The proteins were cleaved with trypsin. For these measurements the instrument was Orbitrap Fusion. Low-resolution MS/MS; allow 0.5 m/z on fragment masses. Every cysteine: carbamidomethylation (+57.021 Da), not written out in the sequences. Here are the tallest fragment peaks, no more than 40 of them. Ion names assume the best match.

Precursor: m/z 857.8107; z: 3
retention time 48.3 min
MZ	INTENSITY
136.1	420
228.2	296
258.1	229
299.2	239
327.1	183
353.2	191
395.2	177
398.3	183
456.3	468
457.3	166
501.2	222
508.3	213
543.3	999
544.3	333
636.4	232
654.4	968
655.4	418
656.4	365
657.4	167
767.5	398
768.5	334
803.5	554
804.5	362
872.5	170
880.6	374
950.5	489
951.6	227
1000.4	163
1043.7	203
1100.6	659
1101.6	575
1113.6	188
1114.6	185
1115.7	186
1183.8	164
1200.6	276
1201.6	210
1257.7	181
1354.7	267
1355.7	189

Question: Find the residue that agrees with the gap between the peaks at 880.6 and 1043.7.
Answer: Subtraction gives 163.1, which matches the residue mass of tyrosine (Y) (163.1).

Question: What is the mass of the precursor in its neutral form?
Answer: (m/z − 1.00728) × 3 = 2570.410 Da.

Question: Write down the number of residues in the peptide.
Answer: Residue count: 25.

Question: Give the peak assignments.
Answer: {"Y immonium": 136.1, "b3": 228.2, "a4": 299.2, "b4": 327.1, "b5": 398.3, "y4": 456.3, "y4 iso1": 457.3, "y6-H2O": 636.4, "y6": 654.4, "y6 iso1": 655.4, "y7": 767.5, "a9": 872.5, "y8": 880.6, "y18++ or b19-H2O++": 950.5, "y9": 1043.7, "y10": 1100.6, "y10 iso1": 1101.6}

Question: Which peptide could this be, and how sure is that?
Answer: VAGVAFQNLSGAENIGYIIPTPVIK (high, 99%)

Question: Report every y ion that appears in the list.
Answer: y4, y6, y7, y8, y9 and y10.